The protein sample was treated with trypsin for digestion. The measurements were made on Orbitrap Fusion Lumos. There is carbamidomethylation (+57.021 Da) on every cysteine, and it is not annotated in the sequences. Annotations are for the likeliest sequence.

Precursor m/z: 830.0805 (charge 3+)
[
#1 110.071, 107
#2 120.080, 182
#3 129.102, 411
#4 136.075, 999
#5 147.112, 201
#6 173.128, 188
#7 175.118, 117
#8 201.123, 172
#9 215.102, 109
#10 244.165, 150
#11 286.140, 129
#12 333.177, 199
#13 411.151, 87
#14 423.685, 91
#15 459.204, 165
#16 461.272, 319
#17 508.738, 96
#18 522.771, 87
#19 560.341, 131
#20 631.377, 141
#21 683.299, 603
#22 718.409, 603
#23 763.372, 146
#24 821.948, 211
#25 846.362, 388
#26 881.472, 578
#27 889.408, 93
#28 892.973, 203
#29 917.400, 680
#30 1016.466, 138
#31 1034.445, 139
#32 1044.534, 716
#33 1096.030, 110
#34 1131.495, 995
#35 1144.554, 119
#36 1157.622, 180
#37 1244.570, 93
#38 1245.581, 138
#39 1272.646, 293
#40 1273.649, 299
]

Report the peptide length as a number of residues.
The peptide has 24 residues.

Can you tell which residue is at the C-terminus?
Lysine, written K.

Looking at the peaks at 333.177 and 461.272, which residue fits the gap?
The step is 128.095; lysine (K) has residue mass 128.095 and matches it.

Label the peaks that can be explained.
y1-H2O 129.102 | imm. Y 136.075 | y1 147.112 | a2 173.128 | b2 201.123 | internal VD 215.102 | internal AVD 286.140 | y3 333.177 | y4 461.272 | y9++ 522.771 | y5 560.341 | y6 631.377 | y7 718.409 | y22+++ 763.372 | y8 881.472 | y9 1044.534 | y21++ 1096.030 | y22++ 1144.554 | y10 1157.622 | y11 1272.646 | y11 isotope 1273.649

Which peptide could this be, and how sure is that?
VTPPGGGTTDYAVDIYYSAVKGEK (very strong)